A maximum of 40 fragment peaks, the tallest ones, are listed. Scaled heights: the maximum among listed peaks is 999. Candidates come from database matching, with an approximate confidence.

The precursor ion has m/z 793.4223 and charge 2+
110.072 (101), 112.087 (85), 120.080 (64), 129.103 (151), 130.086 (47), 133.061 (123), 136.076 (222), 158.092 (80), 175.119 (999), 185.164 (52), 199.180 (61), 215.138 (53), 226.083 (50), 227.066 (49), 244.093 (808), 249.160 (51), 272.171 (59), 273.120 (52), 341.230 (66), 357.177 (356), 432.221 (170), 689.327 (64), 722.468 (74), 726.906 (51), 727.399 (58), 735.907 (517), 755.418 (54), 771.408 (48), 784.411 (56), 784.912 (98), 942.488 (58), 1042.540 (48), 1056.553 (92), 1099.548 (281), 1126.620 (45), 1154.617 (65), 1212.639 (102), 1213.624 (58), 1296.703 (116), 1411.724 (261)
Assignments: [(175.119, "y(1)"), (432.221, "y(4)"), (689.327, "y(6)"), (735.907, "y(13)++"), (244.093, "b(2)"), (357.177, "b(3)"), (1154.617, "b(10)"), (1296.703, "b(12)"), (1411.724, "b(13)"), (158.092, "y(1)-NH3"), (273.120, "y(2)-NH3"), (1099.548, "y(10)-NH3"), (1212.639, "y(11)-NH3"), (726.906, "y(13)-H2O++"), (727.399, "y(13)-NH3++"), (226.083, "b(2)-H2O"), (227.066, "b(2)-NH3"), (1126.620, "a(10)"), (784.411, "precursor-H2O++"), (784.912, "precursor-NH3++"), (215.138, "internal-TL"), (112.087, "imm. R-NH3")]
Peptide candidates:
1. DQLIGTLRQEAADR - 99%
Modified residues: none
Elemental formula: C65H112N22O24
Theoretical neutral mass: 1584.8220 Da
Error: +5.1 ppm
Intensity explained: 76%
Bond coverage: 7 of 13
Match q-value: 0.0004
Protein match: OmpA-like domain-containing protein (NITMOv2_2507, A0A0K2GD97)
Position in protein: 243-256

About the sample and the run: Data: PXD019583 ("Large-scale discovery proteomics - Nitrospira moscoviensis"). The sample originates from Nitrospira moscoviensis. Protein cleavage by trypsin. Run on Q Exactive.